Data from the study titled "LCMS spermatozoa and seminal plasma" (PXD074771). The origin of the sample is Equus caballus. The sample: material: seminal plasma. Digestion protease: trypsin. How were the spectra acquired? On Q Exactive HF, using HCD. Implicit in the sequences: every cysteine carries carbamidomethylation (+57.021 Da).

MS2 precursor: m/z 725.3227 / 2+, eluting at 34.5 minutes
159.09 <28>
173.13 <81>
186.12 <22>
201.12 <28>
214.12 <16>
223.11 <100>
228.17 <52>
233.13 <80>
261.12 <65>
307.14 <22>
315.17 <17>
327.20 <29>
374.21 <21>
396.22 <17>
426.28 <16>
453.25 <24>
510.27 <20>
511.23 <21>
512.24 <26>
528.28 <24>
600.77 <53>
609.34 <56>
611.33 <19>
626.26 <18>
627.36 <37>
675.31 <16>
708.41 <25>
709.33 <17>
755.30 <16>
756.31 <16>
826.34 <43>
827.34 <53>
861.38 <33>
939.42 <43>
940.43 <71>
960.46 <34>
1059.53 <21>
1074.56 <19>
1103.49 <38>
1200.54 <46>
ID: SYPYLAEDGFCK
Confidence in the match: 99%
PTMs: only the fixed ones | Formula: C66H92N14O21S | Theoretical neutral mass: 1448.6282 Da | Matched intensity: 19% | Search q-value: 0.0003 | Organism: Equus caballus | Stretches of unproven order: S1-Y4, G9-F10, C11-K12
Marked peaks:
a2: 223.11
y2: 307.14
b4: 511.23
y5: 626.26
y6: 755.30
y7: 826.34
b8: 939.42